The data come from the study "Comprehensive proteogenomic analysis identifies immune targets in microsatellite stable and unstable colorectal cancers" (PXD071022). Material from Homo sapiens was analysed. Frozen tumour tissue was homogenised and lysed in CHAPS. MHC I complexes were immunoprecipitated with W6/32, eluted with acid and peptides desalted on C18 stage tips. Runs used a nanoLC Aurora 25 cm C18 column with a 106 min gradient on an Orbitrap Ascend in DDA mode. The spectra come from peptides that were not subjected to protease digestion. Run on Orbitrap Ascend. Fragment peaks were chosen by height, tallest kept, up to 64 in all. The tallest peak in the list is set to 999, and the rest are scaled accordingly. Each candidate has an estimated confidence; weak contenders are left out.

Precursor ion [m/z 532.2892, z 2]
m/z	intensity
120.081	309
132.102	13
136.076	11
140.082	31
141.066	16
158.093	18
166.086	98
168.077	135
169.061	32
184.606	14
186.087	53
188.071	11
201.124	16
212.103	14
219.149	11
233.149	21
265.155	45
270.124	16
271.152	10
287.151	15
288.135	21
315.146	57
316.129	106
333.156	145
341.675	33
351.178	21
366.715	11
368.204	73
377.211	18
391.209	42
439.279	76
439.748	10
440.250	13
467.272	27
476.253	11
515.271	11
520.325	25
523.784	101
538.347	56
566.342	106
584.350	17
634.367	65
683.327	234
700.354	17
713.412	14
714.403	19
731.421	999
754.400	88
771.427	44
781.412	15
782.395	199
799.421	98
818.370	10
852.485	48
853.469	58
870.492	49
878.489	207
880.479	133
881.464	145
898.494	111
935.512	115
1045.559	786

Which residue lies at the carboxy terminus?
F = phenylalanine.

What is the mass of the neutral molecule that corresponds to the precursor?
1062.564 Da, calculated as (m/z − 1.00728) × 2.

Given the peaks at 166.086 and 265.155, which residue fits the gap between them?
The gap equals 99.069 and corresponds to valine (V), which has a residue mass of 99.068.

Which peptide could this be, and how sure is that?
QGFPNRVVF
Match confidence: 0.99
Lower-ranked matches: nothing close

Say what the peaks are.
120.08 immonium F | 158.09 a2 | 166.09 y1 | 168.08 b2-H2O | 169.06 b2-NH3 | 186.09 b2 | 212.10 internal PN | 265.16 y2 | 271.15 internal NR | 315.15 b3-H2O | 316.13 b3-NH3 | 333.16 b3 | 341.68 b6-H2O^2+ | 368.20 internal PNR | 391.21 b7-H2O^2+ | 439.75 y7^2+ | 467.27 internal PNRV | 515.27 internal FPNR | 520.33 y4 | 566.34 internal PNRVV | 634.37 y5 | 683.33 b6-NH3 | 700.35 b6 | 731.42 y6 | 771.43 a7 | 781.41 b7-H2O | 782.40 b7-NH3 | 799.42 b7 | 870.49 a8 | 878.49 y7 | 880.48 b8-H2O | 881.46 b8-NH3 | 898.49 b8 | 935.51 y8

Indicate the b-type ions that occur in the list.
b2, b3, b6, b7 and b8.

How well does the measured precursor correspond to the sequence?
The m/z calculates to 532.2878, so the error is +2.6 ppm.

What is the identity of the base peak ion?
The peak at m/z 731.421 belongs to y6, i.e. the last 6 residues (PNRVVF), charge 1+.

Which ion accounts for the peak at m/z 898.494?
Peak m/z 898.494 -> b8: the first 8 residues (QGFPNRVV), charge 1+.